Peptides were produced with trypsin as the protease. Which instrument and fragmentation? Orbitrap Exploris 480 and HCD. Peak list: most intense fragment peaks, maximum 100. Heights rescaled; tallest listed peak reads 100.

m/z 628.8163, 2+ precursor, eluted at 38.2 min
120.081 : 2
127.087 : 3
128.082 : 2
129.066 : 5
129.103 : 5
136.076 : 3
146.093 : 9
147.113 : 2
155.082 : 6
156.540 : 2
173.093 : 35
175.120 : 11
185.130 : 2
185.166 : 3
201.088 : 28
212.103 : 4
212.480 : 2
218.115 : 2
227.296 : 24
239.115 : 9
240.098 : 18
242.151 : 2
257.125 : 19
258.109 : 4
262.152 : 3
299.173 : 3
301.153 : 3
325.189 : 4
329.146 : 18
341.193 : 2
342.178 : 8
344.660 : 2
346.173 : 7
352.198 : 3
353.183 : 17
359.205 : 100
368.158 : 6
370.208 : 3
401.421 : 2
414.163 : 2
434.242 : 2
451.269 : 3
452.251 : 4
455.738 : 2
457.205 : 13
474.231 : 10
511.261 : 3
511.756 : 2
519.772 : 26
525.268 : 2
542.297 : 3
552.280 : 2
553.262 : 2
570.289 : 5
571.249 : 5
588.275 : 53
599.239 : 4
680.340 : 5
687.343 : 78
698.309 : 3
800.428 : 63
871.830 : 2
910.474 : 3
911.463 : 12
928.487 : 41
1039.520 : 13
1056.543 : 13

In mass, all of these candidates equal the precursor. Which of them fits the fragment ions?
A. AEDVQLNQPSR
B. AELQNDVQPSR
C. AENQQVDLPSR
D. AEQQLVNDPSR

Final answer: D, AEQQLVNDPSR.

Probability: 99%
Assigned peaks:
| m/z | ion |
|---|---|
| 359.205 | y3 |
| 687.343 | y6 |
| 800.428 | y7 |
| 588.275 | y5 |
| 928.487 | y8 |
| 173.093 | a2 |
| 201.088 | b2 |
| 519.772 | y9-18^2 |
| 257.125 | internal-QQ |
| 240.098 | internal-EQ-18 |
| 329.146 | b3 |
| 457.205 | b4 |
| 1039.520 | y9-17 |
| 1056.543 | y9 |
| 911.463 | y8-17 |
| 175.120 | y1 |
| 474.231 | y4 |
| 342.178 | y3-17 |
| 570.289 | b5 |
| 571.249 | y5-17 |
| 258.109 | internal-EQ |
| 542.297 | a5 |
| 262.152 | y2 |
| 370.208 | internal-QQL |
| 301.153 | a3 |
| 910.474 | y8-18 |
| 242.151 | internal-QL |
| 414.163 | internal-NDPS |
| 455.738 | y8-18^2 |
| 553.262 | b5-17 |
| 341.193 | y3-18 |
| 552.280 | b5-18 |